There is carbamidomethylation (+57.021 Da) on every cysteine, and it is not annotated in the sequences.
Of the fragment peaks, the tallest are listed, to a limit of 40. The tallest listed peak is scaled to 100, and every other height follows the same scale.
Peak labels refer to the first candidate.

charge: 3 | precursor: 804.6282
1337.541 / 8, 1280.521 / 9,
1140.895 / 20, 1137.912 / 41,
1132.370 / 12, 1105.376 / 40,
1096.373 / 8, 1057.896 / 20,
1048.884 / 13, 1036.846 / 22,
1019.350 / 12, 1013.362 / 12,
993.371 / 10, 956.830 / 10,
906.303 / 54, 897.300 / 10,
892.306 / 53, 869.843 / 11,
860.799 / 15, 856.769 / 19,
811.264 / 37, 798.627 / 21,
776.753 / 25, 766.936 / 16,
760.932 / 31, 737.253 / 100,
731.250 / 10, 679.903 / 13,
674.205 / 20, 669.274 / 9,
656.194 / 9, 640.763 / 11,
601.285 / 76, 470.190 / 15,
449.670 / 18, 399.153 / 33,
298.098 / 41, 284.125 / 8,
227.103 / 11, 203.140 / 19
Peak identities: [(203.140, "y2"), (227.103, "internal PE"), (284.125, "internal PEG"), (298.098, "b2"), (399.153, "internal PEGD"), (470.190, "internal PEGDA"), (601.285, "y6"), (656.194, "b5-H2O"), (674.205, "b5"), (776.753, "b14++"), (798.627, "p-H2O+++"), (856.769, "b15++"), (897.300, "b8-H2O"), (906.303, "b16++"), (1013.362, "y9"), (1019.350, "b18++"), (1096.373, "b20-H2O++"), (1105.376, "b20++"), (1132.370, "b10"), (1140.895, "b21++"), (1280.521, "y12"), (1337.541, "y13")]
Match: HCECSPGSCGPGLDCVPEGDAL plus a calcium ion in place of two protons (+37.947 Da), site not determined (confidence 90%)
Protein match: Uromodulin (UMOD, P07911); Protein positions: 147-168; Organism: Homo sapiens; Measured neutral mass: 2410.863 Da

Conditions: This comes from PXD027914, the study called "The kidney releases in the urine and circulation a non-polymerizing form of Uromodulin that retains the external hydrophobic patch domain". Sample species: Homo sapiens. Sample conditions: method: Orbitrap Fusion Lumos, chymotrypsin digest, EThcD. Peptides were produced with chymotrypsin as the protease. The technique used to fragment the peptides was HCD.